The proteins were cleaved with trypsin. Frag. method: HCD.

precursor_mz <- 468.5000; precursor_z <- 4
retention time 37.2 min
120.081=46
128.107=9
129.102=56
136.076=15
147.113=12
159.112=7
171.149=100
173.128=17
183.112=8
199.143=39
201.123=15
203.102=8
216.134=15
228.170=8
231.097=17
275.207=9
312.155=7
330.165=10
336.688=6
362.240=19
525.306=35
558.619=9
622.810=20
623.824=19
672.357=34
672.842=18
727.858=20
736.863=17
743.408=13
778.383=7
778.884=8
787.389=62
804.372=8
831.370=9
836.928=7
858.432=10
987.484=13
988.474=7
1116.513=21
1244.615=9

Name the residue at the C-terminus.
Lysine, symbol K.

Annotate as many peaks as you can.
120.081: imm(F), 129.102: y1-H2O, 136.076: imm(Y), 147.113: y1, 171.149: a2, 173.128: internal VT-CO, 183.112: internal VT-H2O, 199.143: b2, 201.123: internal VT, 203.102: internal TE-CO, 216.134: internal SK, 228.170: internal VK, 231.097: internal TE, 275.207: y2, 312.155: internal VTE-H2O, 330.165: internal VTE, 336.688: y5^2, 362.240: y3, 525.306: y4, 622.810: y10^2, 727.858: y12-H2O^2, 736.863: y12^2, 743.408: y6, 778.383: y13-H2O^2, 778.884: y13-NH3^2, 787.389: y13^2, 836.928: y14^2, 858.432: y7, 987.484: y8, 1116.513: y9, 1244.615: y10

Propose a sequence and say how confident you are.
- VVVTEVKEEDAFYSKK [high]

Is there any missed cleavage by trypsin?
Cleavage was missed after K7 and K15, for a total of 2.

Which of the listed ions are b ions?
b2.